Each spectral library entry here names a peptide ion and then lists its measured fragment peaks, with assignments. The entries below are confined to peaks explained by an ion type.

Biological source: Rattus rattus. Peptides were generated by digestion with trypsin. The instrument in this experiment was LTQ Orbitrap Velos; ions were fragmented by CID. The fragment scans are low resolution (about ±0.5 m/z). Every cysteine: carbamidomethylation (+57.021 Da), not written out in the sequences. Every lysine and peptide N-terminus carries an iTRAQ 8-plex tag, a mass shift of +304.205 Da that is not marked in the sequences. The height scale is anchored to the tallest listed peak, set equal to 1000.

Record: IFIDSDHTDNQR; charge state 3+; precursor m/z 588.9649
385.9 = 313 <y6(2+)>
390.4 = 105 <a1>
417.3 = 740 <y3>
418.4 = 803 <b1>
419.4 = 137 <b1+i>
486.9 = 427 <y8(2+)>
532.3 = 490 <y4>
533.3 = 140 <y4+i>
535.5 = 180 <y9-H2O(2+)>
537.5 = 178 <a2>
544.1 = 146 <y9(2+)>
565.4 = 292 <b2>
633.3 = 1000 <y5>
634.3 = 336 <y5+i>
666.0 = 172 <b9-H2O(2+) or y11-NH3(2+)>
674.6 = 423 <y11(2+) or b9(2+)>
678.5 = 178 <b3>
770.4 = 308 <y6>
793.6 = 700 <b4>
794.5 = 276 <b4+i>
995.6 = 494 <b6>
996.6 = 194 <b6+i>
1087.5 = 110 <y9>
Match probability: 99%